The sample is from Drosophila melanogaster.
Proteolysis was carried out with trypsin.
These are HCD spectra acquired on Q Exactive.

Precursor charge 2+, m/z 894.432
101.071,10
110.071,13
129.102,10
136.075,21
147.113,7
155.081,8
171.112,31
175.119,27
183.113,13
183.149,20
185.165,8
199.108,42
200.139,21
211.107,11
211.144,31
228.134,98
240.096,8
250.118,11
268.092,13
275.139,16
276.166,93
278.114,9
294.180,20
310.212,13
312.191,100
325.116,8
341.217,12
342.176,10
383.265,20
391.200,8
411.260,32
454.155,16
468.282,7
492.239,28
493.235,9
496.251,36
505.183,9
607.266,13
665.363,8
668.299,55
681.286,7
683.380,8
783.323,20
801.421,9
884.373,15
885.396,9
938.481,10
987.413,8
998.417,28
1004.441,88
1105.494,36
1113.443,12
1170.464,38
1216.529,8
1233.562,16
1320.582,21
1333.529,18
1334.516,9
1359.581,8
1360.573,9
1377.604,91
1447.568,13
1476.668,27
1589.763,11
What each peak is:
y1 +R	175.119
y2 +T	276.166
y4 +TD	492.239
y5 +D	607.266
y8 +PNW	1004.441
y9 +T	1105.494
y10 +Q	1233.562
y11 +S	1320.582
y12 +G	1377.604
y13 +V	1476.668
y14 +L	1589.763
b2 +TP	199.108
b3 +L	312.191
b4 +V	411.260
b5 +G	468.282
b7 +SQ	683.380
y8-NH3	987.413
y10-NH3	1216.529
y12-H2O	1359.581
y12-NH3	1360.573
b3-H2O	294.180
b7-H2O	665.363
a2	171.112
a4	383.265
int PL-CO	183.149
int PL	211.144
int PLV	310.212
Q immonium	101.071
Candidate: TPLVGSQTPNWDTDTR [confident, 99%]
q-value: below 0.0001
Source protein: Transcription elongation factor SPT5 (Spt5, Q9V460)
Residues: 825-840
Measured neutral mass: 1786.849 Da
Order not shown by the fragments: T1-P2, P9-W11, T13-D14